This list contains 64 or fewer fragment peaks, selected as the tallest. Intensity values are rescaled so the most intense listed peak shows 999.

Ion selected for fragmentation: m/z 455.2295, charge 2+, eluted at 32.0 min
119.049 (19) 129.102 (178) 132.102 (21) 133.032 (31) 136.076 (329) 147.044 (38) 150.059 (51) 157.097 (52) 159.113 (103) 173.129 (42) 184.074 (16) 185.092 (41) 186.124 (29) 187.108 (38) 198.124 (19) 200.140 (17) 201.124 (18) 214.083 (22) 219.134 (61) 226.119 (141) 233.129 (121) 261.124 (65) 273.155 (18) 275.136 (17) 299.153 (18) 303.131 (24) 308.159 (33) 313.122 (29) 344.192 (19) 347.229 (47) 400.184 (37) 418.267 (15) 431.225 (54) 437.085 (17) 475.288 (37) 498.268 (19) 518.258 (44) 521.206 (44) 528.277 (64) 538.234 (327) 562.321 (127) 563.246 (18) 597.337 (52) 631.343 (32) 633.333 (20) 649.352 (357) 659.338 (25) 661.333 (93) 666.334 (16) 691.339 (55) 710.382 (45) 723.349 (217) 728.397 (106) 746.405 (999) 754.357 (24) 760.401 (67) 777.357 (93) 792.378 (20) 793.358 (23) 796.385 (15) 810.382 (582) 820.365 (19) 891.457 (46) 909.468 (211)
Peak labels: 150.06 -> y1, 313.12 -> y2, 538.23 -> y4, 666.33 -> y5, 723.35 -> y6, 810.38 -> y7, 187.11 -> b2, 597.34 -> b6, 760.40 -> b7, 521.21 -> y4-17, 792.38 -> y7-18, 793.36 -> y7-17, 226.12 -> b3-18, 159.11 -> a2, 273.16 -> internal SGK, 136.08 -> Imm-Y
Suggested sequence: VSGKPQYM - confident
Mods: none
Chemical formula: C40H64N10O12S
Calculated mass: 908.4426 Da
Explained intensity: 37%
Bond coverage: 6 of 7
Precursor neutral mass: 908.444 Da
Probably co-isolated: YPSSGAKSL [z=2] - 132.10 -> y1, 219.13 -> y2, 261.12 -> b2, 347.23 -> y3, 418.27 -> y4, 475.29 -> y5, 562.32 -> y6, 563.25 -> b6, 649.35 -> y7, 691.34 -> b7, 746.41 -> y8

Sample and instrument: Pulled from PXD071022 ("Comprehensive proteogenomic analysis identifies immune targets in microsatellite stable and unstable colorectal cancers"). Source species: Homo sapiens. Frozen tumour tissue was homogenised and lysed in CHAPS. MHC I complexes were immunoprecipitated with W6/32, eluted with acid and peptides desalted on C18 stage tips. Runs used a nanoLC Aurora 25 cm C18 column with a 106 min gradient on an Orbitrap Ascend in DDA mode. Experimental condition: material: primary tumor tissue (colon); clinical group: gastrointestinal stromal tumor; extract: HLA class I peptides (W6/32 immunoprecipitation). Sample preparation did not include digestion with a protease. Analysis was carried out on Orbitrap Ascend.